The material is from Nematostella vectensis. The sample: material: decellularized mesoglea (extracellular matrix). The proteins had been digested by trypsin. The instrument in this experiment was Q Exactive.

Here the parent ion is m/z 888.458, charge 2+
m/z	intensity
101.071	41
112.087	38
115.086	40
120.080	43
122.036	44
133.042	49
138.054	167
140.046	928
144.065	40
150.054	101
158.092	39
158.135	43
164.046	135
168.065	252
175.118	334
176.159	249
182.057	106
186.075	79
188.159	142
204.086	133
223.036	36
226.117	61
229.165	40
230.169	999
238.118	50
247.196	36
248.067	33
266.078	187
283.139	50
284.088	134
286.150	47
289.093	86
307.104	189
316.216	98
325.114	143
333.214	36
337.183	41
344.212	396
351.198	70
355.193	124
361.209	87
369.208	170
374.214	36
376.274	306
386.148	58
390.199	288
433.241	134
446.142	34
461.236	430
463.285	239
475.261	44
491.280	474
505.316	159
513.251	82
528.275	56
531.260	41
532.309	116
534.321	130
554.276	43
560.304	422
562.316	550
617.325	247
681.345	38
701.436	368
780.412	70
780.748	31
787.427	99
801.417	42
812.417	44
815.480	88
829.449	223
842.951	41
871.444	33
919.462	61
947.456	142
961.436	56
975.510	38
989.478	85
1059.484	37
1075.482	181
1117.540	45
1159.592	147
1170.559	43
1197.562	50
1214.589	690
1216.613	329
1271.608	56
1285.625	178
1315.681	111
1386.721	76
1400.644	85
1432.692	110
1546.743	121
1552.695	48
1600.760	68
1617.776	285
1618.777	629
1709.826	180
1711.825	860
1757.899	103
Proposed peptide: [+229.1629]-NFAPQC[+57.0215]PGTVTAQR [99%]
Mods: a TMT 6/10/11-plex tag on the N-terminus and carbamidomethylation on C6
Bond coverage: 9 of 13
Protein: EGF-like domain-containing protein (NEMVEDRAFT_v1g24372, A7SBY7)
Position in protein: 51-64
Peptide ends: one end was not made by the enzyme
Order taken from the database: P7-V10, A12-Q13
Assigned peaks:
- 101.071: Imm-Q
- 112.087: Imm-R-NH3
- 120.080: Imm-F
- 133.042: Imm-C(cam)
- 158.092: y1-NH3
- 175.118: y1
- 230.169: whole tag
- 286.150: y2-NH3
- 316.216: a1
- 344.212: b1
- 355.193: int PGTV
- 374.214: y3
- 386.148: int PQC[+57.0215]
- 463.285: a2
- 475.261: y4
- 491.280: b2
- 534.321: a3
- 562.316: b3
- 787.427: b5
- 812.417: y8-NH3
- 829.449: y8
- 919.462: a6
- 947.456: b6
- 989.478: y9
- 1117.540: y10
- 1197.562: y11-NH3
- 1214.589: y11
- 1285.625: y12
- 1432.692: y13